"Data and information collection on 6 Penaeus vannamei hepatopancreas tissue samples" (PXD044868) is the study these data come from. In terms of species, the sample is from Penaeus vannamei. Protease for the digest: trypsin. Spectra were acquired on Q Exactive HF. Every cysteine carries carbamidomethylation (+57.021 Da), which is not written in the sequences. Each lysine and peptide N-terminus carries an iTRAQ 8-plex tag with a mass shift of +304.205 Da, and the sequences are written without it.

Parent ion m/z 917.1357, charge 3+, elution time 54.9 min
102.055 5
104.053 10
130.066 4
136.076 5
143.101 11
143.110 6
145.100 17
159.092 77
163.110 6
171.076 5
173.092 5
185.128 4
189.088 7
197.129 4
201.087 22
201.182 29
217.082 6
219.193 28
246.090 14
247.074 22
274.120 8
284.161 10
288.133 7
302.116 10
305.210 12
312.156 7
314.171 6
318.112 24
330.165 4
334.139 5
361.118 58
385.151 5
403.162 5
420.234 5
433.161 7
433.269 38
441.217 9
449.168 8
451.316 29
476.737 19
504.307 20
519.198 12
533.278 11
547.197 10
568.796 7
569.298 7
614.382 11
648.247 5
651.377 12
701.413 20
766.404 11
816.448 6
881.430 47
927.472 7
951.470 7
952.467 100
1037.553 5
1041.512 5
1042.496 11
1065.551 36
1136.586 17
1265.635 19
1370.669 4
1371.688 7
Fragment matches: y1 +K at 451.32; y2 +Y at 614.38; y3 +S at 701.41; y4 +D at 816.45; y6 +N(-nh3)E at 1042.50; b1 +Q at 433.27; b2 +A at 504.31; b3 +F at 651.38; b4 +D at 766.40; b5 +D at 881.43; b6 +A at 952.47; b7 +I at 1065.55; b8 +A at 1136.59; b9 +E at 1265.64; y5-18 at 927.47; a7 at 1037.55; internal AE-28 at 173.09; internal AI at 185.13; internal DT-28 at 189.09; internal AE at 201.09; internal DT at 217.08; internal TLN(-nh3) at 312.16; internal IAE at 314.17; internal LDT at 330.17; internal AFD at 334.14; internal AFDD at 449.17; E immonium at 102.06; Y immonium at 136.08; intact tag at 305.21
Proposed sequence: QAFDDAIAELDTLN(-nh3)EDSYK
Chance of being right: 35%
Not ruled out: other (65%)